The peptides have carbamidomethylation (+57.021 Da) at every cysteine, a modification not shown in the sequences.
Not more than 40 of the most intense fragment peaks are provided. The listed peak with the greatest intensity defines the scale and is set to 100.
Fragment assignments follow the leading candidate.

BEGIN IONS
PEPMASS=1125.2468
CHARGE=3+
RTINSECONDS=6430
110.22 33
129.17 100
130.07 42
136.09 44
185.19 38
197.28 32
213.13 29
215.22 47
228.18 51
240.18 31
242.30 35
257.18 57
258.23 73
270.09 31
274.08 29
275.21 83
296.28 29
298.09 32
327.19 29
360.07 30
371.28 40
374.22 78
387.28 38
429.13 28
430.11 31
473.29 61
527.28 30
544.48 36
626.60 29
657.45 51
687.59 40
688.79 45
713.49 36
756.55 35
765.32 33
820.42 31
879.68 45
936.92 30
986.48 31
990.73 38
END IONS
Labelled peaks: 275.21 y2 | 374.22 y3 | 473.29 y4 | 544.48 y5 | 657.45 y6 | 756.55 y7 | 242.30 b2 | 371.28 b3 | 986.48 b9 | 936.92 b16++ | 129.17 y1-H2O | 257.18 y2-H2O | 687.59 b6 or y12++ | 136.09 imm Y
Top hit: LKETTNNGQEDYYTITELFNKDVLAVVQK (0.90)
Molecular formula: C150H237N37O51
Monoisotopic mass: 3372.7089 Da
Mass error: +2.9 ppm
Intensity explained: 43%
Residues whose order the peaks leave open: L1-K2, T4-Q9, E10-T16, E17-D22, Q28-K29

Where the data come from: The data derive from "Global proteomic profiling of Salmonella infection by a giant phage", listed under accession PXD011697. Sample source (organism): Salmonella phage SPN3US. Sample conditions: material: cells; medium: M9CA medium with glucose. Protease: trypsin. Instrument used: Orbitrap Fusion Lumos. Fragments were measured at unit resolution, so match them within 0.5 m/z.